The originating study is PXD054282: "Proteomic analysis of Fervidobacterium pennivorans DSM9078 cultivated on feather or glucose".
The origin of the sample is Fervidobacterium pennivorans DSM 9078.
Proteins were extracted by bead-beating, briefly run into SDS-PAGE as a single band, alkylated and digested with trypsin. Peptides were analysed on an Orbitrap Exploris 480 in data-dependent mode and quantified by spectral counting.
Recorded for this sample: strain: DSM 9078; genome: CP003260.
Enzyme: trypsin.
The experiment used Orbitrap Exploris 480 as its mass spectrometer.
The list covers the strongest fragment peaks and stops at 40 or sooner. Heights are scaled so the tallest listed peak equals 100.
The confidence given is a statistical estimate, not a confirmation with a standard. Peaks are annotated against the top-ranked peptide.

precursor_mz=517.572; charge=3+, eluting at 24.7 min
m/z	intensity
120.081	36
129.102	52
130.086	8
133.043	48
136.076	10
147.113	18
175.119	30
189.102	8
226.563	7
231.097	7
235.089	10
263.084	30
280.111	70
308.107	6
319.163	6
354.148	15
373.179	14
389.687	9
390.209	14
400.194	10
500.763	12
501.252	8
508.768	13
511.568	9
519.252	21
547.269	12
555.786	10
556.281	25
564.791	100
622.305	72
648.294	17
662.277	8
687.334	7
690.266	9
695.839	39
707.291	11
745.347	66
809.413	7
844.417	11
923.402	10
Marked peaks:
175.119	y1+
390.209	y3+
519.252	y4+
648.294	y5+
745.347	y6+
373.179	y6++
844.417	y7+
500.763	y8++
564.791	y9++
622.305	y10++
695.839	y11++
308.107	b2+
707.291	b5+
354.148	b5++
555.786	y9-H2O++
556.281	y9-NH3++
690.266	b5-NH3+
133.043	a1+
280.111	a2+
511.568	precursor-H2O+++
231.097	int. ET
400.194	int. DQR
120.081	imm. F
Proposed peptide: C(+57.02)FDQRVPEETNR
Match probability: 0.99
Matched intensity: 75% | Bonds covered: 10 of 11 | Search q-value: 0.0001 | Species: Fervidobacterium pennivorans | Neutral mass: 1549.694 Da | Order not shown by the fragments: T10-N11